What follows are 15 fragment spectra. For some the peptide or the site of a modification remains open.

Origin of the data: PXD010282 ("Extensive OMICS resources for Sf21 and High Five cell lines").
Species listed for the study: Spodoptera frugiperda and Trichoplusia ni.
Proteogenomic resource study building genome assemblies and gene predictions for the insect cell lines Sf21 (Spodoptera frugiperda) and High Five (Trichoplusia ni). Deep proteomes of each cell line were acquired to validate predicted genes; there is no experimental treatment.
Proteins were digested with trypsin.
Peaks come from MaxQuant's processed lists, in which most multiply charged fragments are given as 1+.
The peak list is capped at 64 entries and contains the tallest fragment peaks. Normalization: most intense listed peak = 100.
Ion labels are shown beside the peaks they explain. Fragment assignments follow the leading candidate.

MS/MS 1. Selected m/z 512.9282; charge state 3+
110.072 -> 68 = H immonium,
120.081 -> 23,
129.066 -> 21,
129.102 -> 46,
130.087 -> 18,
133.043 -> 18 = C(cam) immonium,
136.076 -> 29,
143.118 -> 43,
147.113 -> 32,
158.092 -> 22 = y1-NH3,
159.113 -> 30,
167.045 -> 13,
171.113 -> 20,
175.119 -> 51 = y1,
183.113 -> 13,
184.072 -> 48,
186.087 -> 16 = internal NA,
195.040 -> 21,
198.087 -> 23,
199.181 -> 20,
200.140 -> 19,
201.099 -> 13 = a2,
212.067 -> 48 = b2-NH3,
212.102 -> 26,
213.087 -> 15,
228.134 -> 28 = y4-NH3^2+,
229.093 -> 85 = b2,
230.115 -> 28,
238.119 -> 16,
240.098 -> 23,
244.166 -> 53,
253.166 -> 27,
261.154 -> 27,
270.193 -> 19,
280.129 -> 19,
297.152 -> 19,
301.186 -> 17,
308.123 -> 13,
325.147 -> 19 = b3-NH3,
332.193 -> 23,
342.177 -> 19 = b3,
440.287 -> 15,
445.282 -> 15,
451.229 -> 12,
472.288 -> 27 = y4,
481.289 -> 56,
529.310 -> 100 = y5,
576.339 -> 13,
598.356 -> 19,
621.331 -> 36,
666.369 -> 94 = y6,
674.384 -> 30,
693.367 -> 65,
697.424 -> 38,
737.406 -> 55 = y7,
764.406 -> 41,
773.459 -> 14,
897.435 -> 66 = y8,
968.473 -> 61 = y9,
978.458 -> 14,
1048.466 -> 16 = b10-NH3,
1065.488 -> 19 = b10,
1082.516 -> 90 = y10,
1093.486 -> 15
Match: NNIINAC(+57.02)AHGPLSR
Match confidence: confident, 99%
Mods: carbamidomethylation on C7; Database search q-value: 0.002; Residues whose order the peaks leave open: P11-S13

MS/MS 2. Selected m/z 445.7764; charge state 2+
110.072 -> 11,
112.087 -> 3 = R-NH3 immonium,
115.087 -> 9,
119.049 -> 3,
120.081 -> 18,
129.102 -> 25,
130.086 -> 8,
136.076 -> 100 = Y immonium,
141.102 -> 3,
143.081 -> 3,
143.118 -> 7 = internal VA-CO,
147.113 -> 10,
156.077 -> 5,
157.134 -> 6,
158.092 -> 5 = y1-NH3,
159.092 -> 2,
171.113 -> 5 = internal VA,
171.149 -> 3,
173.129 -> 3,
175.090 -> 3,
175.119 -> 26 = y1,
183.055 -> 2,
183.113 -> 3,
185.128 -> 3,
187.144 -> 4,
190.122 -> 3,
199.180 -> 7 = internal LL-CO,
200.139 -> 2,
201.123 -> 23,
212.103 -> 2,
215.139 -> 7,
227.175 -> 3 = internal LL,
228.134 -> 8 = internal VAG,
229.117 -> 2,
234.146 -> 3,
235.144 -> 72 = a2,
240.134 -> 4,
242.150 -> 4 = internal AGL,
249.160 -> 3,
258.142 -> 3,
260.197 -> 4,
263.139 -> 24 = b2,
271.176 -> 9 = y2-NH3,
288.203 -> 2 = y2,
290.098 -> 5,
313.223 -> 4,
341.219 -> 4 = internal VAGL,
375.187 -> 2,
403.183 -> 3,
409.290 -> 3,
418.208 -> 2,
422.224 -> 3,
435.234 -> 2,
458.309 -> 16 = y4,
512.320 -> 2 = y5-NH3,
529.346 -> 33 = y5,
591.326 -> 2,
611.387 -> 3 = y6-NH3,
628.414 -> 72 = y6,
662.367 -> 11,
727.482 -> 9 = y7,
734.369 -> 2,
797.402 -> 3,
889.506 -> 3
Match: YVVAGLLR
Match confidence: confident, 98%
Mods: none; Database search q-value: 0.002; Residues whose order the peaks leave open: G5-L6

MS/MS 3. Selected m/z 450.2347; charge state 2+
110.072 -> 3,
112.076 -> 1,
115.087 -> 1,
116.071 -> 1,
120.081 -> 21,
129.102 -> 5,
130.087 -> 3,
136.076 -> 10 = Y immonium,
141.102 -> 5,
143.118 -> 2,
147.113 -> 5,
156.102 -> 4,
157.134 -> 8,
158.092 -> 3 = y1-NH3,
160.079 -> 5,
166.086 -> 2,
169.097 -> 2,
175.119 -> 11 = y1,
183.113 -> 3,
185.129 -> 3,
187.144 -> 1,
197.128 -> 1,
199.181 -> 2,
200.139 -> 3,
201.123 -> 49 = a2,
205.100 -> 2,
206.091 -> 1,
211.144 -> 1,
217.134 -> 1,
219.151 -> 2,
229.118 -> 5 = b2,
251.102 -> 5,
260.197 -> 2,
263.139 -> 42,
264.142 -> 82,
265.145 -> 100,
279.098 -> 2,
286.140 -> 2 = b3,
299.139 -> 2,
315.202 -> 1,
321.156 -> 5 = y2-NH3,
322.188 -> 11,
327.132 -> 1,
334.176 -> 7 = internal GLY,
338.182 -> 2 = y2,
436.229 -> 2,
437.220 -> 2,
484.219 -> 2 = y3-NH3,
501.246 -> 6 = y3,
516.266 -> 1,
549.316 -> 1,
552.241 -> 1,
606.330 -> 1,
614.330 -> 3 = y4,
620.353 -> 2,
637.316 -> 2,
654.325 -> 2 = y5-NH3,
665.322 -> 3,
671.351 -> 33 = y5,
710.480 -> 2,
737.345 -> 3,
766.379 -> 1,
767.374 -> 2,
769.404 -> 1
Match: DIGLYYR
Match confidence: probable, 85%
Mods: none; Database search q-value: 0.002; Residues whose order the peaks leave open: D1-I2

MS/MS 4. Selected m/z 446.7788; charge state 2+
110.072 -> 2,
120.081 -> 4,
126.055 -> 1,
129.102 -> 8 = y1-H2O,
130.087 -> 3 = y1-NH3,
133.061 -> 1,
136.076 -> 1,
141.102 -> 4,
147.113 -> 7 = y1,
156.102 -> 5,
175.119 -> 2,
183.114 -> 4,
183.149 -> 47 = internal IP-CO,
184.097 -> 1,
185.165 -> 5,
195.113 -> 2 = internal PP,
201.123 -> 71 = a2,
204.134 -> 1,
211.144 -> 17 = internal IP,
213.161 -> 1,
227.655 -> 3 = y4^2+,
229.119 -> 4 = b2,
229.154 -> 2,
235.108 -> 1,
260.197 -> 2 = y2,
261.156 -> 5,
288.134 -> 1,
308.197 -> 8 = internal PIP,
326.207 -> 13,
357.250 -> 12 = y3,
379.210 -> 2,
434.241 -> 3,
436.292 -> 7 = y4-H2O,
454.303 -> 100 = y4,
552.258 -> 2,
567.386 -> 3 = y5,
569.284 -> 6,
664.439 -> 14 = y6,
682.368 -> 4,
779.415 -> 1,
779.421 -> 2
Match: DIPIPPLK
Match confidence: confident, 98%
Mods: none; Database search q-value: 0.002; Residues whose order the peaks leave open: D1-I2

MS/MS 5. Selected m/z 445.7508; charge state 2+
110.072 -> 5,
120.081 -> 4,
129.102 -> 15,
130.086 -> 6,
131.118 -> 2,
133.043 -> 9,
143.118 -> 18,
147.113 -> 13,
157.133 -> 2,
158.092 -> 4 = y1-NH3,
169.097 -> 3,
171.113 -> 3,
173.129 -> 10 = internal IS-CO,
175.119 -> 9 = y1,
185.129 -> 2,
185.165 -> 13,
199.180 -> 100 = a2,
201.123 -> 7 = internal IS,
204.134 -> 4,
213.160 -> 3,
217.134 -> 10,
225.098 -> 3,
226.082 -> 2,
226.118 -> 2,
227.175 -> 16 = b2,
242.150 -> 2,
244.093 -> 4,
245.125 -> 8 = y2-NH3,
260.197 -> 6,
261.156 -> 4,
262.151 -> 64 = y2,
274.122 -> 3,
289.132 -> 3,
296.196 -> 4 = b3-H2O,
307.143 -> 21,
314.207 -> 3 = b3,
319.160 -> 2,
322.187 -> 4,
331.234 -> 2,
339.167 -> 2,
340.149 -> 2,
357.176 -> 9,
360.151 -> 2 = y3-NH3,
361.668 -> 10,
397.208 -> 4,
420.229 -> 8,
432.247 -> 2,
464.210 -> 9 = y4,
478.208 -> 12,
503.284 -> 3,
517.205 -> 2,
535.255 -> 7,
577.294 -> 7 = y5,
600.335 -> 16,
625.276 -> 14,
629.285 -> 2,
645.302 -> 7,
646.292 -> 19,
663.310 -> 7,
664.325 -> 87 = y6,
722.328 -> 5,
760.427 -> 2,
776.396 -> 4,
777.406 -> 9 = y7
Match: LISLSDSR
Match confidence: probable, 95%
Mods: none; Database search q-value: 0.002; Residues whose order the peaks leave open: S5-D6

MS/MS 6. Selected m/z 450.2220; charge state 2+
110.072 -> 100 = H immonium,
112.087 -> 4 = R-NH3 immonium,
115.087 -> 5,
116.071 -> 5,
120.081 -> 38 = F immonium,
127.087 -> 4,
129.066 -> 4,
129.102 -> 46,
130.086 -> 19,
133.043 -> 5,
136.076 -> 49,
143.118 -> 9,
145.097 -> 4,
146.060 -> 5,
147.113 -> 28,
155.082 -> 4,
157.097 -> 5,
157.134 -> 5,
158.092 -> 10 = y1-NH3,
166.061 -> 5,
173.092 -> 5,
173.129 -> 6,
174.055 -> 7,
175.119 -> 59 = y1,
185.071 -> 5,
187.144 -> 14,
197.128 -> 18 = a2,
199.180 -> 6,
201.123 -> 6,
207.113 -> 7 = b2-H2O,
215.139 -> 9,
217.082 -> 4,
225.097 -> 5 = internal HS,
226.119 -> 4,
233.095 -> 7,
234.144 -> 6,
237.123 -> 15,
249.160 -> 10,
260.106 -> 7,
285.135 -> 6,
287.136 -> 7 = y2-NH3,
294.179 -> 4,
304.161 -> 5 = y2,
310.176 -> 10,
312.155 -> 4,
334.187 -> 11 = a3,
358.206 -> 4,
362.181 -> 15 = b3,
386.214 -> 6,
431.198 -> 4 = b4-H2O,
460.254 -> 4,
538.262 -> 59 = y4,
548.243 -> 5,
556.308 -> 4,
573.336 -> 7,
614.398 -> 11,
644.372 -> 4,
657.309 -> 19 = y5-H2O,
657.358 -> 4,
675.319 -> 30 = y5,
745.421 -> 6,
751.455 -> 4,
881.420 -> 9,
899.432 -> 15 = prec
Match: (-17.03)-QLHSFER
Match confidence: possible, 50%

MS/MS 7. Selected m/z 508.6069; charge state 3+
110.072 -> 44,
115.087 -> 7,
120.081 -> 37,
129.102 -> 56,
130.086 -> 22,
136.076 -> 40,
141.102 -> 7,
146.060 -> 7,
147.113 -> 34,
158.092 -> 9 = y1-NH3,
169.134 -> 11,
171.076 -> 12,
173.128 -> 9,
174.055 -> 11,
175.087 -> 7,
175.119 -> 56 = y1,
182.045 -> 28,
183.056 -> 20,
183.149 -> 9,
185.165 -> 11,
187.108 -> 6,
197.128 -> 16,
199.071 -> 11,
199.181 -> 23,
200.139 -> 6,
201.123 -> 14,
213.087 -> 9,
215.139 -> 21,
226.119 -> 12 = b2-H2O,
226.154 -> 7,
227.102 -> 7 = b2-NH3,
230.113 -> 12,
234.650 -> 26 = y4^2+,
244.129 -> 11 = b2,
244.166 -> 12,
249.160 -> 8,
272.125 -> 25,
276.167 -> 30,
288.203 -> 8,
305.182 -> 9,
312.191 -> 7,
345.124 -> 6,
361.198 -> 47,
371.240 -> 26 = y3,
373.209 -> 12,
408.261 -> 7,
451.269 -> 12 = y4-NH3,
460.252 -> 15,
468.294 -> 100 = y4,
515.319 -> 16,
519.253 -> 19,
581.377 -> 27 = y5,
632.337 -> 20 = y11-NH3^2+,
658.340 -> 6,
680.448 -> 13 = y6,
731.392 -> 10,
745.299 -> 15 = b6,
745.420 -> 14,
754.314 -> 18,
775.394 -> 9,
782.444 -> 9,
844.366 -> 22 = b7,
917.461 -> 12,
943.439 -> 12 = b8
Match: KDEENEVVLPPVR
Match confidence: confident, 99%
Mods: none; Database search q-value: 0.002; Residues whose order the peaks leave open: K1-D2, E3-E6, P11-V12

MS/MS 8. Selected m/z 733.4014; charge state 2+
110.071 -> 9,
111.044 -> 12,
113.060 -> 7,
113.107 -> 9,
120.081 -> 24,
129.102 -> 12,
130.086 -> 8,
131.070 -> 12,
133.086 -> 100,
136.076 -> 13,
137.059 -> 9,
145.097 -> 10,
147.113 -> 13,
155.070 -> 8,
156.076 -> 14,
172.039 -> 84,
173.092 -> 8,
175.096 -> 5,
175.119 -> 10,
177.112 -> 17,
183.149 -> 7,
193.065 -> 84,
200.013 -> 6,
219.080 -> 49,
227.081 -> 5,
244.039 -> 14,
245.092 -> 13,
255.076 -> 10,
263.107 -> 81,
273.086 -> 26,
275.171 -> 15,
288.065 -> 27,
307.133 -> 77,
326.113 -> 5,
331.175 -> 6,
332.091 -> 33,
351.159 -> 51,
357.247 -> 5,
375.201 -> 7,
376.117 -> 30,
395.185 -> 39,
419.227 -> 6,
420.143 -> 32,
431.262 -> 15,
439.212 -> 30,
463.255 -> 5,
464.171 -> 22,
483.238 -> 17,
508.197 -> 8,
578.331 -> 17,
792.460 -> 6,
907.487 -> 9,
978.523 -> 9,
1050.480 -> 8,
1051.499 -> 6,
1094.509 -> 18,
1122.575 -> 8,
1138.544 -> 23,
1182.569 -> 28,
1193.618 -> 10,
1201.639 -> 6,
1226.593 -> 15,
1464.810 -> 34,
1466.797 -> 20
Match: no reliable match

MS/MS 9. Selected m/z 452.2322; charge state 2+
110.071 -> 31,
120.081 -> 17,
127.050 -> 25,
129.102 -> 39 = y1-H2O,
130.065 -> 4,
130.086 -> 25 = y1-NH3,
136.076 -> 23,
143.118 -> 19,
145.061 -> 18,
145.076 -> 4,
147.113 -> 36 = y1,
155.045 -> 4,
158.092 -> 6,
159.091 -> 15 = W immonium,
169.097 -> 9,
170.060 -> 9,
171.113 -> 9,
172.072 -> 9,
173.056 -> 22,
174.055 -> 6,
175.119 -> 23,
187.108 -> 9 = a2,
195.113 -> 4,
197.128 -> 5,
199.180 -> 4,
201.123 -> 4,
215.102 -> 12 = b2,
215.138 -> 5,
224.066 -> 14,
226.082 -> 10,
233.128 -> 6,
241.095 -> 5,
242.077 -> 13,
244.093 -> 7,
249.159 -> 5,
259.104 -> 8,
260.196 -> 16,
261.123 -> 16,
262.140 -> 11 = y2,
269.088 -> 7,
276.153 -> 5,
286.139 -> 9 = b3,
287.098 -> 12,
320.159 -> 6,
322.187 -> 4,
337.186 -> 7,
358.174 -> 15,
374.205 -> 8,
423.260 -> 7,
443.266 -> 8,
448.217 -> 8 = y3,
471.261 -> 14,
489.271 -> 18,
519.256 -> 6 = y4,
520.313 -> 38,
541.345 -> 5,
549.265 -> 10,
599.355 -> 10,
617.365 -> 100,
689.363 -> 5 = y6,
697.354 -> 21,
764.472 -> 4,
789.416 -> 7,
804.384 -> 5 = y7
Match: VDAVAWDK
Match confidence: probable, 95%
Mods: none; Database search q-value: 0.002; Residues whose order the peaks leave open: none

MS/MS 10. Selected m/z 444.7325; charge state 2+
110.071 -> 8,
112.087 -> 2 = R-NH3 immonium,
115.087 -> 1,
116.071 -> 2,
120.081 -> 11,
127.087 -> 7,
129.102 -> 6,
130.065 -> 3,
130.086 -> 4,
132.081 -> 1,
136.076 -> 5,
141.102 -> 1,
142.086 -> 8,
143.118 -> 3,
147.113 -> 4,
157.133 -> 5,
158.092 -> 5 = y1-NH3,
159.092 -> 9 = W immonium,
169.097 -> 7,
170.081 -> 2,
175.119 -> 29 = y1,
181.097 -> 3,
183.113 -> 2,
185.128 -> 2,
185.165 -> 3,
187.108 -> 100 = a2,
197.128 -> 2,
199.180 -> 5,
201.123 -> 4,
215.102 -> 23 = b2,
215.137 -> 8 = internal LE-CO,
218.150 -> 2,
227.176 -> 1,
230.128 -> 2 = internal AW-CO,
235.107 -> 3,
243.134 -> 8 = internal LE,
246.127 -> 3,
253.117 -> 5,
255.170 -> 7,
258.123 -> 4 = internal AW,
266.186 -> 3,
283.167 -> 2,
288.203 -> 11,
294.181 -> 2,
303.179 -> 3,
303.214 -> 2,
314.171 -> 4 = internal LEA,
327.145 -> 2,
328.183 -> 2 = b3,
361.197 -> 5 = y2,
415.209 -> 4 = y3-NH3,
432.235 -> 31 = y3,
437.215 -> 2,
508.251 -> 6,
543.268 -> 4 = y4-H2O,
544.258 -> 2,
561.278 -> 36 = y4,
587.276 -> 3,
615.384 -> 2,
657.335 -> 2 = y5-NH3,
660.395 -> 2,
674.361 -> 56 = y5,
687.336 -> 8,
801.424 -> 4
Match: DVLEAWR
Match confidence: probable, 85%
Mods: none; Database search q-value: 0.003; Residues whose order the peaks leave open: D1-V2

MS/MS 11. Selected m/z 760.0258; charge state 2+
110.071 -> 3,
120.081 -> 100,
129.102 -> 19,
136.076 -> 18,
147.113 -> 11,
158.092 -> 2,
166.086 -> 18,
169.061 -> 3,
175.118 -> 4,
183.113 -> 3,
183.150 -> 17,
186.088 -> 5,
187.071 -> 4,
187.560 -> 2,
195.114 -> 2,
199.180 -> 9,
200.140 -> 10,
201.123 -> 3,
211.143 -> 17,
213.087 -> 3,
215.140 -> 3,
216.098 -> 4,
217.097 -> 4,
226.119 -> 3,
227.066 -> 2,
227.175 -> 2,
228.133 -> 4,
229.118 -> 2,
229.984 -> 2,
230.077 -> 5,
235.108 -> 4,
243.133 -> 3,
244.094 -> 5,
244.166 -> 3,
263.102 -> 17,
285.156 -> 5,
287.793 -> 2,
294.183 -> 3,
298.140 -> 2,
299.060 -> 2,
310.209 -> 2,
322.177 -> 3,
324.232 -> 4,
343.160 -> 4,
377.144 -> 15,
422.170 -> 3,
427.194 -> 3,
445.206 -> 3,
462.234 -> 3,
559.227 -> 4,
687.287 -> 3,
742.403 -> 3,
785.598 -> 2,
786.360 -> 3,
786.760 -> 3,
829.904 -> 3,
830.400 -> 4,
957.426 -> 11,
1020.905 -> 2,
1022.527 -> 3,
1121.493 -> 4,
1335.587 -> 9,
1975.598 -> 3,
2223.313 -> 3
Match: unassigned

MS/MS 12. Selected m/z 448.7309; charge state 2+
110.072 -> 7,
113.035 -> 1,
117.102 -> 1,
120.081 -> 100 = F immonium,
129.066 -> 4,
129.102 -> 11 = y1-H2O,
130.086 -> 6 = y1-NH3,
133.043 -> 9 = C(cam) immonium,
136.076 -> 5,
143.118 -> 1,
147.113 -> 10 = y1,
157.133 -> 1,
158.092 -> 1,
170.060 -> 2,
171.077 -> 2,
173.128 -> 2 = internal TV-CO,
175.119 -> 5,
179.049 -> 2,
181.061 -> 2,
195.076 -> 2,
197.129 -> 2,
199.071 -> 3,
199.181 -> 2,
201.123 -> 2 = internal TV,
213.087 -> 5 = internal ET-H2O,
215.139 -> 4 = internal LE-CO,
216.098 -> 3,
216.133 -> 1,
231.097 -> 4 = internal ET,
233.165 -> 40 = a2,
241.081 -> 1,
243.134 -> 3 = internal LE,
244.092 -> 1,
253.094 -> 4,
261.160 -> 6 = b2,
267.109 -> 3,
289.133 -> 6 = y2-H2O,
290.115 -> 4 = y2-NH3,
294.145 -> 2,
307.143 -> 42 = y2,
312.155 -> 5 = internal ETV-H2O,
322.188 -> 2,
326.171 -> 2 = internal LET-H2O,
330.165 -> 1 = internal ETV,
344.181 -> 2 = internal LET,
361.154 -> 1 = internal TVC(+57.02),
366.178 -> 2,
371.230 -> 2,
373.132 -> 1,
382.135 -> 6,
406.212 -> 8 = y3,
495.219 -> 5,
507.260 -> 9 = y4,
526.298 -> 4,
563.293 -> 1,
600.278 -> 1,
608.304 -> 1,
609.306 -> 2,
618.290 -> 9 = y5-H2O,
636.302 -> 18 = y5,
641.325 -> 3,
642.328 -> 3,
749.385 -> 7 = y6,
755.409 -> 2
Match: FLETVC(+57.02)K
Match confidence: confident, 98%
Mods: carbamidomethylation on C6; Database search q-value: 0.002; Residues whose order the peaks leave open: none

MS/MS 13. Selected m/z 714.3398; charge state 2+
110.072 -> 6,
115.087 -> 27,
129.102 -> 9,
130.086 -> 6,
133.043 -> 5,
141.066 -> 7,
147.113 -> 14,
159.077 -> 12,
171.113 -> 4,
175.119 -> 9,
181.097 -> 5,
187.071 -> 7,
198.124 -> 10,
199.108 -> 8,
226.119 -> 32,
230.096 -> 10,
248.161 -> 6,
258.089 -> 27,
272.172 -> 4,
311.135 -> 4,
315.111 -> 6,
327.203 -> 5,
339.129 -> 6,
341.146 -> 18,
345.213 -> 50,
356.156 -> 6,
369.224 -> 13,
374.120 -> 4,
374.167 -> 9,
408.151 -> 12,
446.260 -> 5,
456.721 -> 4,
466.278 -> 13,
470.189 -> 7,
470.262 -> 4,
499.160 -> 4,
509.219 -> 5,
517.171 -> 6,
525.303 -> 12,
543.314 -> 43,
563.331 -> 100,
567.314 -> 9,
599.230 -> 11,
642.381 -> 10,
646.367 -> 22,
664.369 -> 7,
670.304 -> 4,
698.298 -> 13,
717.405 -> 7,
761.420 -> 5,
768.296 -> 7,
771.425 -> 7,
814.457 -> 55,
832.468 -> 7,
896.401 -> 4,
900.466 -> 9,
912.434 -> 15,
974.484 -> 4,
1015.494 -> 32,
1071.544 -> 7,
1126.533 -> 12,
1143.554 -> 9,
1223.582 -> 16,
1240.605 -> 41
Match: no confident match

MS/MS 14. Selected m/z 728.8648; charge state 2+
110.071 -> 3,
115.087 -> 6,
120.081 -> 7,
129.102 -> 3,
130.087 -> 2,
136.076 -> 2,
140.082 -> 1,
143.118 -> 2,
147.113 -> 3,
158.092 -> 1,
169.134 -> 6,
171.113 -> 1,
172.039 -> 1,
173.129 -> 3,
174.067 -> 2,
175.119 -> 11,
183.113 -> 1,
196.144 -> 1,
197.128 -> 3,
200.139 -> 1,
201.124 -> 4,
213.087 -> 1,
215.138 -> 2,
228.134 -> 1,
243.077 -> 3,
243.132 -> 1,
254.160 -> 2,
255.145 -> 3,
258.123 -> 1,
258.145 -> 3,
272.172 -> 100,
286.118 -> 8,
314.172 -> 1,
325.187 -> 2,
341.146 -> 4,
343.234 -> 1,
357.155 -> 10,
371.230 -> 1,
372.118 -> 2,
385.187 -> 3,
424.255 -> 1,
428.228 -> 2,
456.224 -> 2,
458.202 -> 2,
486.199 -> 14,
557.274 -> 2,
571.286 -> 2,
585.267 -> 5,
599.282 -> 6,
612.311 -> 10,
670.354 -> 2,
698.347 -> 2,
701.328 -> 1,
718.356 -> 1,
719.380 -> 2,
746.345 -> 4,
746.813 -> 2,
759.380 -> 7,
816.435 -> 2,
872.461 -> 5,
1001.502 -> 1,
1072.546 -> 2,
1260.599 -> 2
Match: no reliable match

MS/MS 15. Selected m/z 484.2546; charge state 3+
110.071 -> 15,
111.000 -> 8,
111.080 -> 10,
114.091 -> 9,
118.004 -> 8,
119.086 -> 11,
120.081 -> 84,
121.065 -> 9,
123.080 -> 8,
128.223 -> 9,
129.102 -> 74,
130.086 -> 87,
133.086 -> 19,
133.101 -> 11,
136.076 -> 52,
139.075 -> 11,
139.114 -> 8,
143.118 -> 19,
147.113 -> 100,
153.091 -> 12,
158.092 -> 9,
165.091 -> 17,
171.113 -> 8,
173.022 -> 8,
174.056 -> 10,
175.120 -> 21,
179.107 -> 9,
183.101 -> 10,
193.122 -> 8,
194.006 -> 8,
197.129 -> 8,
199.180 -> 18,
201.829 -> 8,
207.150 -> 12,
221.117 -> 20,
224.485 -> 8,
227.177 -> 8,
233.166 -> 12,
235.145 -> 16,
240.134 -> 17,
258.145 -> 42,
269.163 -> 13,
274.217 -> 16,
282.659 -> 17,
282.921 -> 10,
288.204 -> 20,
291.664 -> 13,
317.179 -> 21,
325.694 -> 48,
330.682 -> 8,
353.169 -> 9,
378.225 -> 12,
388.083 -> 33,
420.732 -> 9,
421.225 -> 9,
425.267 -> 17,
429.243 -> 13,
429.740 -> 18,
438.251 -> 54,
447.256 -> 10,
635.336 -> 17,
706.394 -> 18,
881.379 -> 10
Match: unassigned